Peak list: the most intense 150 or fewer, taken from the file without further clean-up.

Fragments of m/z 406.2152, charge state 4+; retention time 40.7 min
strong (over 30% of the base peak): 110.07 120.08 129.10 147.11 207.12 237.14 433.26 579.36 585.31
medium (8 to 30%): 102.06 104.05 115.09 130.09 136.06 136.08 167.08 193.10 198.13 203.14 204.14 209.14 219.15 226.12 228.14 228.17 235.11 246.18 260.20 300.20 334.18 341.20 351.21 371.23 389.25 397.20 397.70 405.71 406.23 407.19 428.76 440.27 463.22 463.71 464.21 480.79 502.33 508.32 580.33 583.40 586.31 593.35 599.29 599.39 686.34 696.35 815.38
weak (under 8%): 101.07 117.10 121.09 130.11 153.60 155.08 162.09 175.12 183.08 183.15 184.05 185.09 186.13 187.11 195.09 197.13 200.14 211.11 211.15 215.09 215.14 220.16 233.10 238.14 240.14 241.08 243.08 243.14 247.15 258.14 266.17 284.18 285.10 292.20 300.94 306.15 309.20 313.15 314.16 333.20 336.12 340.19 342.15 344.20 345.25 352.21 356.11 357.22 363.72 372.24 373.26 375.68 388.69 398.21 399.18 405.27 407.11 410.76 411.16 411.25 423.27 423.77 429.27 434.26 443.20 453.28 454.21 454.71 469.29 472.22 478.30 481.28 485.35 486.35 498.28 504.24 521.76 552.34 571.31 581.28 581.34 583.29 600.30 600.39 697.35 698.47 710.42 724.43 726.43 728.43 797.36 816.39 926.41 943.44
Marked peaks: 147.11 -> y1; 284.18 -> y2; 341.20 -> y3; 440.27 -> y4; 571.31 -> y5; 686.34 -> y6; 815.38 -> y7; 943.44 -> y8; 472.22 -> y8^2; 521.76 -> y9^2; 397.20 -> y10^3; 237.14 -> b2; 433.26 -> b4; 580.33 -> b5; 129.10 -> y1-H2O; 130.09 -> y1-NH3; 266.17 -> y2-H2O; 399.18 -> y7-H2O^2; 926.41 -> y8-NH3; 463.22 -> y8-H2O^2; 463.71 -> y8-NH3^2; 209.14 -> a2; 405.27 -> a4; 101.07 -> imm Q; 102.06 -> imm E; 104.05 -> imm M; 110.07 -> imm H; 120.08 -> imm F; 121.09 -> imm F isotope; 130.11 -> y1-H2O isotope; 238.14 -> b2 isotope; 434.26 -> b4 isotope; 464.21 -> y8-NH3^2 isotope; 816.39 -> y7 isotope
ID: HVPVFVQEDMVGHK, 99%
Molecular formula: C73H112N20O20S; Precursor error: +14.4 ppm; Explained intensity: 37%; Backbone bonds with an ion: 11 of 13; From protein: Small ribosomal subunit protein uS19 (rpsS, A0AB35FZX3); Species: Leuconostoc gelidum; Order not shown by the fragments: H1-V2, P3-V4
Probably mixed in: EMVKEPLELK, charge 3, m/z 405.90; its peaks: 260.20 -> y2; 389.25 -> y3; 502.33 -> y4; 599.39 -> y5; 728.43 -> y6

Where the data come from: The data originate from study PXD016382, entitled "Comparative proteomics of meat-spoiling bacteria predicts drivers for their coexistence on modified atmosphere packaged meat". Recorded for this sample: material: bacterial cells; medium: meat simulation medium; time: exponential growth phase. The digesting enzyme was trypsin. Tandem mass spectra were obtained on Q Exactive HF-X by means of HCD fragmentation.